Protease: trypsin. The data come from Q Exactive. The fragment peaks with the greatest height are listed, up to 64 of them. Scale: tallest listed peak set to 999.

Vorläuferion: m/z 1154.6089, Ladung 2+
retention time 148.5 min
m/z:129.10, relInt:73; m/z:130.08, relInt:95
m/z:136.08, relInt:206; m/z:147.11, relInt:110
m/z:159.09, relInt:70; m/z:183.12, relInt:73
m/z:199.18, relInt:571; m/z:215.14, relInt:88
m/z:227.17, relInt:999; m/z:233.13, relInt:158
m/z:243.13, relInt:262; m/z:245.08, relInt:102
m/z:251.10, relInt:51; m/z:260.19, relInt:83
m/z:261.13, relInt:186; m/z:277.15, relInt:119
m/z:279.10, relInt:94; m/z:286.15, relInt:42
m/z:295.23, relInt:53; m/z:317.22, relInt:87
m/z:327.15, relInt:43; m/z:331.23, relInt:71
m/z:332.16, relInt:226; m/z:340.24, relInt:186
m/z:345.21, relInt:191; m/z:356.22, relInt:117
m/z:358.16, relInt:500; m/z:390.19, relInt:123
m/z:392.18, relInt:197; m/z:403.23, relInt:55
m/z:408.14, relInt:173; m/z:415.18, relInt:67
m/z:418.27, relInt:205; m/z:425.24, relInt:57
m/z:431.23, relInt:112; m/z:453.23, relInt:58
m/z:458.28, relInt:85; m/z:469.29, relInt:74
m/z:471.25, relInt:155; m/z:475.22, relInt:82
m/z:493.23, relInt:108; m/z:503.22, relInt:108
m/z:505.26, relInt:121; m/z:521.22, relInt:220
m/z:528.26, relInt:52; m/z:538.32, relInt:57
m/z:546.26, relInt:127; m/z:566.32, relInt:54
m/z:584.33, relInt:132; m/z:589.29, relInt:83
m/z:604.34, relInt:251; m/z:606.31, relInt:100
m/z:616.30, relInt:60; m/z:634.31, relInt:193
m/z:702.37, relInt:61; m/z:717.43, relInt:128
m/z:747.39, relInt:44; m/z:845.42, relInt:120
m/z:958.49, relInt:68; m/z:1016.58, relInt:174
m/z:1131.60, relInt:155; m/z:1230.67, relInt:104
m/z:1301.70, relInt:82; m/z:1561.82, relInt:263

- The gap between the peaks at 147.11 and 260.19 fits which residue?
  Gap: 113.08 | Match: leucine or isoleucine (L/I) | Residue mass: 113.08

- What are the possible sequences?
  LLIEDYPYAVDGLEIWSAIK (prob. 0.99)

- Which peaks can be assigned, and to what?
  b2+ 227.17, a2+ 199.18, internal-IED 358.16, y14+ 1561.82, internal-IE 243.13, y5+ 604.34, internal-IEDY 521.22, imm Y 136.08, y4+ 418.27, y9+ 1016.58, internal-EDY 408.14, internal-LIED 471.25, y10+ 1131.60, b5+ 584.33, y6+ 717.43, internal-PYAVD 546.26, internal-LIE 356.22, internal-PYAV 431.23, y1+ 147.11, y11+ 1230.67, internal-DY 279.10, internal-IE-CO 215.14, y2+ 260.19, y12+ 1301.70, y1-H2O+ 129.10, y3+ 331.23, imm W 159.09, internal-DGLE 415.18, internal-DY-CO 251.10, b6+ 747.39

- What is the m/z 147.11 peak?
  m/z 147.11 is labelled y1+, which refers to the last residue (K), charge 1+.

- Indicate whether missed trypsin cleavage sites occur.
  The peptide contains none.